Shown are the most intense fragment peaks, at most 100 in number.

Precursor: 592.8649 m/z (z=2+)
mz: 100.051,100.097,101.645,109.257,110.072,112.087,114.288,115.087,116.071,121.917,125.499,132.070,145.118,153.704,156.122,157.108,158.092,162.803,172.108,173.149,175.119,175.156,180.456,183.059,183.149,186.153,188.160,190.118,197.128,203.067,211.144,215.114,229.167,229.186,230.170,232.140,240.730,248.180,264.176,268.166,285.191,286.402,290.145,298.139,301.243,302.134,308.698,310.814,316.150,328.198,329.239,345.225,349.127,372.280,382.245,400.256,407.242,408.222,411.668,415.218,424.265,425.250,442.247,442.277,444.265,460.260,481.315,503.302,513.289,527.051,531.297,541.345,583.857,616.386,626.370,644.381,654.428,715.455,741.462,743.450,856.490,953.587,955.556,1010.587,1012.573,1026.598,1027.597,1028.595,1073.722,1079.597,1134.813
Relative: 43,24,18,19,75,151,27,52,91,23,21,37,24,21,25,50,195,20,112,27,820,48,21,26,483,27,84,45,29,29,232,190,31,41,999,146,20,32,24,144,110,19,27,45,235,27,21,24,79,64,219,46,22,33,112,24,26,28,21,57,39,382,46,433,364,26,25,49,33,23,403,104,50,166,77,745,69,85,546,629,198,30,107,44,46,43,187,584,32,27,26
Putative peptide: (tmt)-VDSLVPIGR
Certainty: 0.99
Competing matches: nothing close
Share of listed intensity explained: 76%
Backbone bonds with an ion: 8 of 8
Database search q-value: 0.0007
Source protein: ATP synthase subunit alpha (ATP5F1A, G1SKT4)
Location: 196-204
Precursor neutral mass: 1183.715 Da
Peptide ends: one end was not made by the enzyme
Stretches of unproven order: none
Assigned peaks: {"y1": 175.119, "y2": 232.140, "y3": 345.225, "y4": 442.277, "y5": 541.345, "y6": 654.428, "y7": 741.462, "y8": 856.490, "b1": 329.239, "b2": 444.265, "b3": 531.297, "b4": 644.381, "b5": 743.450, "b7": 953.587, "y1-H2O": 157.108, "y1-NH3": 158.092, "y2-NH3": 215.114, "y3-NH3": 328.198, "y4-H2O": 424.265, "y4-NH3": 425.250, "b3-H2O": 513.289, "b4-H2O": 626.370, "a1": 301.243, "a3": 503.302, "a4": 616.386, "a5": 715.455, "p-H2O++": 583.857, "internal-PI-CO": 183.149, "internal-VP": 197.128, "internal-DS": 203.067, "internal-PI": 211.144, "internal-PIG": 268.166, "internal-DSL-H2O": 298.139, "internal-DSL": 316.150, "internal-DSLV": 415.218, "immonium R-NH3": 112.087, "whole tag": 230.170}

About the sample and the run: Material from Oryctolagus cuniculus was analysed. LV myocardium lysed in SDC/urea, TCEP/MMTS, acetone precipitation, Lys-C/trypsin digestion, TMT 10-plex labelling and pooling, high-pH reversed-phase fractionation, microflow (HALO C18, 1 mm) or nanoflow LC on Q Exactive Plus, positive mode MS2. The sample: strain: New Zealand White; material: left ventricular myocardium; tmt channels: daunorubicin-treated and saline control, 3 animals each. The proteins underwent trypsin digestion. Fragmentation: HCD.